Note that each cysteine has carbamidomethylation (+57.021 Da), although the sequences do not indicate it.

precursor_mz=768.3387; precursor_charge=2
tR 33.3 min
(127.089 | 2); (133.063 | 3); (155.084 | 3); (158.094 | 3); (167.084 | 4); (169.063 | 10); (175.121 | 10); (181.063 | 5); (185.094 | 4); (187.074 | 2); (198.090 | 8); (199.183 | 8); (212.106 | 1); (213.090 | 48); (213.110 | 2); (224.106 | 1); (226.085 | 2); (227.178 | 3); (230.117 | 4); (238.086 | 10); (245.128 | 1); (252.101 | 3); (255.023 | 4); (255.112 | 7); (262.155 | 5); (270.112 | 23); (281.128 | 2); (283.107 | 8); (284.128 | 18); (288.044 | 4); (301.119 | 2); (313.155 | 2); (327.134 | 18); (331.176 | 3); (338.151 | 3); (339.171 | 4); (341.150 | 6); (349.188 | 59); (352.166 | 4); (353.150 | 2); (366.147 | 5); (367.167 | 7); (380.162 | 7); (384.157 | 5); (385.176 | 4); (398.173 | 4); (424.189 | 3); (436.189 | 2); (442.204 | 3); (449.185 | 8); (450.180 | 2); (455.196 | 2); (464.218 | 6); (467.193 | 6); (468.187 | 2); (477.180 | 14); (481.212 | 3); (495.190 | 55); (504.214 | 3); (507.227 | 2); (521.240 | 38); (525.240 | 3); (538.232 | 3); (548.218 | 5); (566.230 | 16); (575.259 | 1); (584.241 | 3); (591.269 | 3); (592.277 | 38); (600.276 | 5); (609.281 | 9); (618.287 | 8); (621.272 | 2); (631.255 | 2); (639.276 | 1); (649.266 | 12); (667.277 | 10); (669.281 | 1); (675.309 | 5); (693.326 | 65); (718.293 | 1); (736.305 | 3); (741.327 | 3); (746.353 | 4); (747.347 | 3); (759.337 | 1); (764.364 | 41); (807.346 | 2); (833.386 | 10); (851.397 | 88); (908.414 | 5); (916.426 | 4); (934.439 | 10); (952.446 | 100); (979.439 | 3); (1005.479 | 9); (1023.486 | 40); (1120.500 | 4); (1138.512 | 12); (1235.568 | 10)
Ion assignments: {"y1": 175.12, "y2": 262.16, "y3": 349.19, "y4": 464.22, "y5": 521.24, "y6": 592.28, "y7": 693.33, "y8": 764.36, "y9": 851.40, "y10": 952.45, "y11": 1023.49, "y12": 1138.51, "y13": 1235.57, "y13²⁺": 618.29, "y15²⁺": 675.31, "b2": 187.07, "b4": 301.12, "b5": 398.17, "b7": 584.24, "y1-NH3": 158.09, "y2-NH3": 245.13, "y3-H2O": 331.18, "y5-NH3": 504.21, "y8-H2O": 746.35, "y9-H2O": 833.39, "y10-H2O": 934.44, "y11-H2O": 1005.48, "y12-H2O": 1120.50, "y13-H2O²⁺": 609.28, "b2-H2O": 169.06, "b3-H2O": 226.09, "b4-H2O": 283.11, "b5-H2O": 380.16, "b6-H2O": 495.19, "b7-H2O": 566.23, "b8-H2O": 667.28, "p-H2O²⁺": 759.34, "GP-CO internal": 127.09, "GP internal": 155.08, "PD-CO internal": 185.09, "GGP internal": 212.11, "PD internal": 213.09, "TAG internal": 230.12, "GPD internal": 270.11, "PDA internal": 284.13, "GGPD internal": 327.13, "GPDA internal": 341.15, "PDAT internal": 385.18}
Putative IDs:
* EGGGPDATSATAGDSSR (99%)
Modifications: none
Calculated mass: 1534.6496 Da
Precursor error: +8.6 ppm
Protein: Protein FAM43A (FAM43A, Q8N2R8)
Residues: 394-410
Precursor neutral mass: 1534.663 Da

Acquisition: Origin (species): Homo sapiens. How were the ions fragmented? By HCD.